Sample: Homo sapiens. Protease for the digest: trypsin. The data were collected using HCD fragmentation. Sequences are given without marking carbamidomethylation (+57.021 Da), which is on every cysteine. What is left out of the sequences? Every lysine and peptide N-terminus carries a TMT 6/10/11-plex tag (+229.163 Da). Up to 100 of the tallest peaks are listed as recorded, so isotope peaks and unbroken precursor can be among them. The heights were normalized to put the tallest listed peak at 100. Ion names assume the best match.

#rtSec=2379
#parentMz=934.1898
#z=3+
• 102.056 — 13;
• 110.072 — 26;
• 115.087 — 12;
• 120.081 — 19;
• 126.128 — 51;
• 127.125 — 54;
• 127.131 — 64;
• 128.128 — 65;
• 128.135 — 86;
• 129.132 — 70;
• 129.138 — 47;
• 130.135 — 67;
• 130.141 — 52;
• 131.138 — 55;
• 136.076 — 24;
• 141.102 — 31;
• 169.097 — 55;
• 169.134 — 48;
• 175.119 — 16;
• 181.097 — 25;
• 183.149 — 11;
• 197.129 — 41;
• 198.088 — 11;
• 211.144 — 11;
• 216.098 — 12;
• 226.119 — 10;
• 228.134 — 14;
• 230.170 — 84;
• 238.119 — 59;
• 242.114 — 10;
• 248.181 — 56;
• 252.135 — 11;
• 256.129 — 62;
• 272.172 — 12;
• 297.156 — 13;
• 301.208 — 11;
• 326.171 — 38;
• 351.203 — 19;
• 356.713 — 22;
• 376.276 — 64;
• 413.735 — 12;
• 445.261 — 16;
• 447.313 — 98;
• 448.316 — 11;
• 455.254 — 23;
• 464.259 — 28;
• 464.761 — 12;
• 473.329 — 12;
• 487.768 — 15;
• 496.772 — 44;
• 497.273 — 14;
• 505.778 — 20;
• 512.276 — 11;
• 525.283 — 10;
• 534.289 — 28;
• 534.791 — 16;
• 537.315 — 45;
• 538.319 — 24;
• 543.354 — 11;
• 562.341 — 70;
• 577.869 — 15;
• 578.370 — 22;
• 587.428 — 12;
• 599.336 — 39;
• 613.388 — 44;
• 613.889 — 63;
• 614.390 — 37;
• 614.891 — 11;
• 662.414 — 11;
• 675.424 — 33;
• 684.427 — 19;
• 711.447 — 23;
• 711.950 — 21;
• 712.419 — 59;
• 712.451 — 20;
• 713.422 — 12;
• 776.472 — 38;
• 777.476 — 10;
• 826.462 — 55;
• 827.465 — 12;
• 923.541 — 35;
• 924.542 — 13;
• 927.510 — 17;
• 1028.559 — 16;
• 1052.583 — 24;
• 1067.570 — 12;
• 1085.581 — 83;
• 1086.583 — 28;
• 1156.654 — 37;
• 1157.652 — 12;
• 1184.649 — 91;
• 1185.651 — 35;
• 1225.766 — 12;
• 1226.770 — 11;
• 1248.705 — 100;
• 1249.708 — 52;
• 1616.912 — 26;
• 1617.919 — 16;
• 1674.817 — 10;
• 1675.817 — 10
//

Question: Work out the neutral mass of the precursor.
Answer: Take the m/z, subtract 1.00728, multiply what remains by 3, and you get 2799.548 Da.

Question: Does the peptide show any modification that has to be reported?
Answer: Negative.

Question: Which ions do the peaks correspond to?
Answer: y1 at 376.28, y2 at 447.31, y3 at 562.34, y4 at 675.42, y5 at 776.47, y6 at 923.54, y7 at 1052.58, y9 at 1248.71, y13 at 1616.91, b1 at 301.21, b3 at 445.26, b5 at 599.34, b6 at 712.42, b7 at 826.46, b8 at 927.51, b9 at 1028.56, b10 at 1085.58, b11 at 1184.65, b10-H2O at 1067.57, a6 at 684.43, a11 at 1156.65, PAS-H2O internal at 238.12, SGP internal at 242.11, PAS internal at 256.13, PVE internal at 326.17, E immonium at 102.06, F immonium at 120.08, whole tag at 230.17, reporter ion at 126.13, reporter ion at 127.13, reporter ion at 127.13, reporter ion at 128.13, reporter ion at 128.14, reporter ion at 129.13, reporter ion at 129.14, reporter ion at 130.14, reporter ion at 130.14, reporter ion at 131.14, y2 isotope at 448.32, b6 isotope at 713.42, y5 isotope at 777.48, b7 isotope at 827.47, y6 isotope at 924.54, b10 isotope at 1086.58, a11 isotope at 1157.65, b11 isotope at 1185.65, y9 isotope at 1249.71, y13 isotope at 1617.92

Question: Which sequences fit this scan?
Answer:
  ASGPGLNTTGVPASLPVEFTIDAK [0.99]

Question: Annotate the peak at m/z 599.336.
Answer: m/z 599.336 is b5: the first 5 residues (ASGPG), charge 1+.

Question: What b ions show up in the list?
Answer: b1, b3, b5, b6, b7, b8, b9, b10 and b11.

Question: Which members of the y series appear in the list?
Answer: y1, y2, y3, y4, y5, y6, y7, y9 and y13.

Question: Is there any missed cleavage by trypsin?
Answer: There are none.